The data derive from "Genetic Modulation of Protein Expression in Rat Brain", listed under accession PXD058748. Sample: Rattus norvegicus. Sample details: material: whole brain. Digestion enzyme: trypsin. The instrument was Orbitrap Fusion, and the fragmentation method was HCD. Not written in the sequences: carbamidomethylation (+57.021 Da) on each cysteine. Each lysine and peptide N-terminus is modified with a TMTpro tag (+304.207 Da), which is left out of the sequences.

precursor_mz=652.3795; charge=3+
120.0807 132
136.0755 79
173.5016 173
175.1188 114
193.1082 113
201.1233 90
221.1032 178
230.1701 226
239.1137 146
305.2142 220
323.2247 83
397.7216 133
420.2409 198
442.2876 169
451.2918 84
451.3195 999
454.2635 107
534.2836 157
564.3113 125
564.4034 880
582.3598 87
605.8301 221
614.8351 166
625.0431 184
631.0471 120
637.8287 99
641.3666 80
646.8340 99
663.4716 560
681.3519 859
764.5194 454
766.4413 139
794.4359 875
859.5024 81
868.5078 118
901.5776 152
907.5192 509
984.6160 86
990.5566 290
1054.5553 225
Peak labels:
120.0807 → imm(F)
201.1233 → internal TV
221.1032 → internal HT-18
239.1137 → internal HT
305.2142 → intact tag
420.2409 → b1
442.2876 → y5-18^2+
451.2918 → y5^2+
451.3195 → y1
534.2836 → b3
564.4034 → y2
631.0471 → precursor-64^3+
637.8287 → b9-18^2+
646.8340 → b9^2+
663.4716 → y3
681.3519 → b4
764.5194 → y4
766.4413 → a5
794.4359 → b5
901.5776 → y5
907.5192 → b6
984.6160 → y6-64
990.5566 → b7-64
1054.5553 → b7
Likeliest peptide: DGGFLLM[Oxidation]HTVLK, probability 99%
Calculated monoisotopic mass: 1954.1207 Da
Precursor mass error: -2.1 ppm
Matched intensity: 79%
Organism: Rattus norvegicus
Measured neutral mass: 1954.117 Da
Order taken from the database: none